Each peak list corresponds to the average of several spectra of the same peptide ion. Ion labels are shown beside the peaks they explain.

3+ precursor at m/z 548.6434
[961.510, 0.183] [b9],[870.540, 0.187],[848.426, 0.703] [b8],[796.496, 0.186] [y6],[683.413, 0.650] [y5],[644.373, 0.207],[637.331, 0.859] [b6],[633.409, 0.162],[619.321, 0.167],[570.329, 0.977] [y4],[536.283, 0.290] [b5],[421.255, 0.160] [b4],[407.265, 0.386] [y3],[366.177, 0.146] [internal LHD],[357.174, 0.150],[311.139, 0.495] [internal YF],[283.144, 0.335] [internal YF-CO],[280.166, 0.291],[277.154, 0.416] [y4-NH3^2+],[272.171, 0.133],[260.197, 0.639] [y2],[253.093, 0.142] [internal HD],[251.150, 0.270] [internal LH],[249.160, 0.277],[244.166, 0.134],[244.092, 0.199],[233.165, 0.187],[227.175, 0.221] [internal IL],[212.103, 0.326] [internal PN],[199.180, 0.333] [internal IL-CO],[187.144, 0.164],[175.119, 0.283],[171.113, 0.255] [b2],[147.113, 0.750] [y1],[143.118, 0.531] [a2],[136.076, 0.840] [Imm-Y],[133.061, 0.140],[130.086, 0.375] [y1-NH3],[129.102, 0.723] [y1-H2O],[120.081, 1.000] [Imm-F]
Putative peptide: AVLHDTPNILYFIK, 99%
Modifications: none
Formula: C79H122N18O20
Intensity explained: 82%
Bond coverage: 10 of 13
Source protein: Glutamine-binding periplasmic protein (glnH, P0AEQ3)
Protein positions: 175-188
Stretches of unproven order: A1-V2, L3-H4, P7-N8

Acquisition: The sample under study is from Escherichia coli. Fragmentation by HCD.